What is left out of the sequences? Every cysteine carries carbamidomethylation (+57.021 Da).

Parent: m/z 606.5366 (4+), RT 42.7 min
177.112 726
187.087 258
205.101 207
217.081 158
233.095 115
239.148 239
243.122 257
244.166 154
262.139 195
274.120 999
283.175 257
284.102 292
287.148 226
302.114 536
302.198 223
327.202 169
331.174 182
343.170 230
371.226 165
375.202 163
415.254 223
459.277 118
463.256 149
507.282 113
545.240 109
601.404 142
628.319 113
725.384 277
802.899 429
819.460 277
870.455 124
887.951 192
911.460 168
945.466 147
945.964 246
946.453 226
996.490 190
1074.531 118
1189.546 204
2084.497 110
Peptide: DWMTDGISSLKDYWSTFKDK
Confidence: very likely, 90%
Elemental formula: C110H159N25O35S
Mass error: +0.9 ppm
Matched intensity: 40%
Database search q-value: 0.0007
Precursor neutral mass: 2422.117 Da
Residues the ladder does not order: D1-W2, M3-T4, G6-I7, S8-K11, S15-K18, D19-K20
Explained peaks:
m/z 262.139: y2
m/z 274.120: a2
m/z 284.102: b2-H2O
m/z 302.114: b2
m/z 725.384: y6
m/z 802.899: y13++
m/z 887.951: y15++
m/z 911.460: y7
m/z 945.466: y16++
m/z 945.964: y16++ M+1
m/z 1074.531: y8
m/z 1189.546: y9

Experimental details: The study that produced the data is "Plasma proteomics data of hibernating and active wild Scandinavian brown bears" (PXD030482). This one is from Ursus arctos arctos. Plasma proteomics of wild subadult Scandinavian brown bears sampled during hibernation (winter) and in the active state (summer). Paired winter and summer samples from the same bears allow identification of proteins linked to hibernation physiology. EDTA plasma denatured with deoxycholate, reduced, alkylated, 50K MWCO filtration, permeate trypsin digested, StageTip desalted; nanoLC (C18, 60 min gradient) Q Exactive HF, data-dependent top-20 HCD, positive mode. Experimental condition: material: blood plasma (EDTA); extract: 50K MWCO filter permeate. The digestion used trypsin. Fragmentation by HCD; spectra measured on Q Exactive HF.